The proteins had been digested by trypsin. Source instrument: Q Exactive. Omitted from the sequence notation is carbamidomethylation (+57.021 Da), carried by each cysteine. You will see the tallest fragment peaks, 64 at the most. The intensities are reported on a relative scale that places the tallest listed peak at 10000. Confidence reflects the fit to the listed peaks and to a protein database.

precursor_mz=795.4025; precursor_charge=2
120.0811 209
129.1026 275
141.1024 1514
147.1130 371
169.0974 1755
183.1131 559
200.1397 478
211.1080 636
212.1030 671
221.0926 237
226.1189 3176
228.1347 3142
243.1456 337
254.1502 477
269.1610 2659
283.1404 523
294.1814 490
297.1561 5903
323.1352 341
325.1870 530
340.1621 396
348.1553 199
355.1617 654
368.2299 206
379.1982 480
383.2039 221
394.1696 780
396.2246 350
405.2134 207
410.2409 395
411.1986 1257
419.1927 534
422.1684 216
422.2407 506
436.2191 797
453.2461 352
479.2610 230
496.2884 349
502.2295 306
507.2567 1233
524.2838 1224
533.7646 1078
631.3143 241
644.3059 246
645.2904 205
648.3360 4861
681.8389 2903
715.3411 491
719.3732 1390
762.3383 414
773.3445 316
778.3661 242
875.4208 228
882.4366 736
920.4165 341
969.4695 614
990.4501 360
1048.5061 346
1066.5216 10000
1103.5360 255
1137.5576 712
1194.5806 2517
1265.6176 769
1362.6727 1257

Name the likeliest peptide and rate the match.
INPAGAPSYAPEQFK
Probability correct: 0.99

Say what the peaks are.
m/z 147.1130: y1+ +K
m/z 294.1814: y2+ +F
m/z 422.2407: y3+ +Q
m/z 648.3360: y5+ +PE
m/z 719.3732: y6+ +A
m/z 882.4366: y7+ +Y
m/z 969.4695: y8+ +S
m/z 1066.5216: y9+ +P
m/z 533.7646: y9++
m/z 1137.5576: y10+ +A
m/z 1194.5806: y11+ +G
m/z 1265.6176: y12+ +A
m/z 1362.6727: y13+ +P
m/z 681.8389: y13++
m/z 228.1347: b2+ +IN
m/z 325.1870: b3+ +P
m/z 396.2246: b4+ +A
m/z 453.2461: b5+ +G
m/z 524.2838: b6+ +A
m/z 129.1026: y1-H2O+
m/z 405.2134: y3-NH3+
m/z 631.3143: y5-NH3+
m/z 1048.5061: y9-H2O+
m/z 211.1080: b2-NH3+
m/z 379.1982: b4-NH3+
m/z 436.2191: b5-NH3+
m/z 507.2567: b6-NH3+
m/z 200.1397: a2+
m/z 368.2299: a4+
m/z 496.2884: a6+
m/z 141.1024: internal PA-CO
m/z 169.0974: internal PA
m/z 212.1030: internal NP
m/z 226.1189: internal PAG
m/z 283.1404: internal NPA
m/z 297.1561: internal PAGA
m/z 340.1621: internal NPAG
m/z 348.1553: internal PSY
m/z 355.1617: internal PEQ
m/z 419.1927: internal APSY
m/z 502.2295: internal PEQF
m/z 645.2904: internal PSYAPE
m/z 120.0811: immonium F

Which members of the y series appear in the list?
y1, y2, y3, y5, y6, y7, y8, y9, y10, y11, y12 and y13.

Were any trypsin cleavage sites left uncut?
Zero.